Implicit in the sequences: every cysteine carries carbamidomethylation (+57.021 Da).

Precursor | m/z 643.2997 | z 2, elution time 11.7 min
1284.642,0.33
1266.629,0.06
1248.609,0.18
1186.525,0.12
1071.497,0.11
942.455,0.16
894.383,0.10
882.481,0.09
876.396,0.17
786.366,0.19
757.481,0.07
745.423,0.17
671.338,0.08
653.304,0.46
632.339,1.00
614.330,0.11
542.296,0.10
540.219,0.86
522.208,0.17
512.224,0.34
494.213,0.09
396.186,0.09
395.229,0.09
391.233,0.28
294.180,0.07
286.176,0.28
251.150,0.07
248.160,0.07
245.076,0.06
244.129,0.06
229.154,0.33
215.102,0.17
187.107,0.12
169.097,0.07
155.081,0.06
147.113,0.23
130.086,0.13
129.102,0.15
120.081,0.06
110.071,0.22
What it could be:
#1 VDEGVDEFFTK, 99%
PTMs: none; Mass error: -2.0 ppm; Share of listed intensity explained: 23%; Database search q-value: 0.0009; Order not shown by the fragments: G4-V5
Labelled peaks:
120.081	F immonium
129.102	y1-H2O
130.086	y1-NH3
147.113	y1
187.107	a2
215.102	b2
248.160	y2
395.229	y3
542.296	y4
671.338	y5
786.366	y6
942.455	y8
1071.497	y9
1186.525	y10

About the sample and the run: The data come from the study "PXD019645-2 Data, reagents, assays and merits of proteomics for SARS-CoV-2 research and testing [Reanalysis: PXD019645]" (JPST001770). Digestion: trypsin. MS/MS acquired on Orbitrap Fusion Lumos.